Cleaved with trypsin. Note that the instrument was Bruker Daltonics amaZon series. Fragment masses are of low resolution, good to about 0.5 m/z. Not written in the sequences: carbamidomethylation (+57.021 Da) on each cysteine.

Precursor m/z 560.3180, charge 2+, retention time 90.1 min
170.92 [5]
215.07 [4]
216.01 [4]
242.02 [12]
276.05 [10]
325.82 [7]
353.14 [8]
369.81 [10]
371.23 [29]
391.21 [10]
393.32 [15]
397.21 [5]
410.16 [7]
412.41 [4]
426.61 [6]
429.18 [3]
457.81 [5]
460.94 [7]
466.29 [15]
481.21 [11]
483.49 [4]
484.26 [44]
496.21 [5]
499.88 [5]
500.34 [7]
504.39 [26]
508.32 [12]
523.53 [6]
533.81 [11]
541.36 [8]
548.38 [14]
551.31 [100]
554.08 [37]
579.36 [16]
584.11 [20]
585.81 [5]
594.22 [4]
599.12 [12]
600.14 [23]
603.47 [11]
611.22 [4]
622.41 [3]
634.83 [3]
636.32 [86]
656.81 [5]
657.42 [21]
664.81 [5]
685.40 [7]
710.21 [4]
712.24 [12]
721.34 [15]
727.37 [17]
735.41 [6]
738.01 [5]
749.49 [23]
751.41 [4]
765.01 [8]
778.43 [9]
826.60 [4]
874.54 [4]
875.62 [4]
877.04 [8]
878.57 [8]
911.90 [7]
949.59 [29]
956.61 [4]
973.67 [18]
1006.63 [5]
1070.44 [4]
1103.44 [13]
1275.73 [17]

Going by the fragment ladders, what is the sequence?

Neutral mass 1118.621 Da (precursor m/z 560.3180, 2+).

y ladder, starting at 19.018 for water plus a proton, read from the C-terminus:
y(n) 393.32: +374.30 = an unread stretch
y(n) 508.32: +115.00 = D
y(n) 579.36: +71.04 = A
y(n) 636.32: +56.96 = G
y(n) 749.49: +113.17 = L/I
y(n) 878.57: +129.08 = E
y(n) 949.59: +71.02 = A
y(n) 1006.63: +57.04 = G
MH+ exceeds the last y ion by 113.00, corresponding to L/I

Reading from the N-terminal end, the b series starts at a proton (1.007):
b(n) 371.23: +370.22 = an unread stretch
b(n) 484.26: +113.03 = L/I
b(n) 541.36: +57.10 = G
b(n) 727.37: +186.01 = a gap that fits W, or A + D, or E + G, or S + V (order open)
b(n) 874.54: +147.17 = F
b(n) 973.67: +99.13 = V
MH+ - H2O - last b ion: 127.95 = K/Q

Calculated mass 1118.597 Da; matched peptide IGAELGADFVK. The masses do not tell L from I or K from Q, so that choice is not read from the ladders.

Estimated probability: 0.99
Assigned peaks: 353.14 = b4-H2O | 371.23 = b4 | 393.32 = y3 | 466.29 = b5-H2O | 484.26 = b5 | 508.32 = y4 | 541.36 = b6 | 551.31 = p-H2O²⁺ | 579.36 = y5 | 636.32 = y6 | 727.37 = b8 | 749.49 = y7 | 874.54 = b9 | 878.57 = y8 | 949.59 = y9 | 973.67 = b10 | 1006.63 = y10